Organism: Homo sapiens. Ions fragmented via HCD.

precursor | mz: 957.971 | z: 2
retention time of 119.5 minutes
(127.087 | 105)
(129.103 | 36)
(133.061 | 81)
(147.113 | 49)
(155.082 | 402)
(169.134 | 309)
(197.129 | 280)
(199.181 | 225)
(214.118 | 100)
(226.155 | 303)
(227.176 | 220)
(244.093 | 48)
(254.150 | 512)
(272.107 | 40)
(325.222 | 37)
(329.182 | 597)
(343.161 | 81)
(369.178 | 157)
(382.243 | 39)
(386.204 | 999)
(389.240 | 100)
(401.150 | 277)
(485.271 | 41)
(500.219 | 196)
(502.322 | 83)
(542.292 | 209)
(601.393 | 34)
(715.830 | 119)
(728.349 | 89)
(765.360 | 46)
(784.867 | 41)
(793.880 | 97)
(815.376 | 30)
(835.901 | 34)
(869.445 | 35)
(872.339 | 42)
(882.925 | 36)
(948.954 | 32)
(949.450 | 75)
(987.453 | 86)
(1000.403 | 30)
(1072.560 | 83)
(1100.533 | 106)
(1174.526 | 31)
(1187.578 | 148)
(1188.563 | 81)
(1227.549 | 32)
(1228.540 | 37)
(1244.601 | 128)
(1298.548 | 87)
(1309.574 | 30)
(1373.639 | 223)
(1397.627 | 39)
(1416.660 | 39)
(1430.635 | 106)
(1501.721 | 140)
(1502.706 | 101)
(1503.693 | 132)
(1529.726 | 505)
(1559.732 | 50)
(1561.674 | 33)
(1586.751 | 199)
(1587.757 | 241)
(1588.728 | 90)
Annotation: 133.061 -> y1 | 329.182 -> y3 | 386.204 -> y4 | 485.271 -> y5 | 728.349 -> y8 | 815.376 -> y9 | 1502.706 -> y14 | 1559.732 -> y15 | 227.176 -> b2 | 542.292 -> b5 | 987.453 -> b8 | 1100.533 -> b9 | 1187.578 -> b10 | 1244.601 -> b11 | 1373.639 -> b12 | 1430.635 -> b13 | 715.830 -> b13++ | 1529.726 -> b14 | 765.360 -> b14++ | 1586.751 -> b15 | 793.880 -> b15++ | 369.178 -> y4-NH3 | 1227.549 -> b11-NH3 | 784.867 -> b15-H2O++ | 882.925 -> b17-H2O++ | 199.181 -> a2 | 948.954 -> precursor-H2O++ | 949.450 -> precursor-NH3++ | 127.087 -> GP-CO internal | 155.082 -> GP internal | 169.134 -> PV-CO internal | 197.129 -> PV internal | 244.093 -> GEG internal | 254.150 -> VGP internal | 1587.757 -> b15 iso1
Interpretation: LLEGEEC[+57.0215]RLSGEGVGPVN
Reliability: very strong
Alternative assignments: none in contention
Monoisotopic mass: 1913.9153 Da
Explained intensity: 74%
Bonds covered: 13 of 17
Protein: Keratin, type II cytoskeletal 5 (KRT5, P13647)
Neutral mass: 1913.927 Da
Stretches of unproven order: E6-R8, P16-V17
Probably co-isolated: VNEASGDGDGEDAVVILEK, charge 2, m/z 958.96; its peaks: 147.113 -> y1 | 214.118 -> b2 | 343.161 -> b3 | 389.240 -> y3 | 502.322 -> y4 | 601.393 -> y5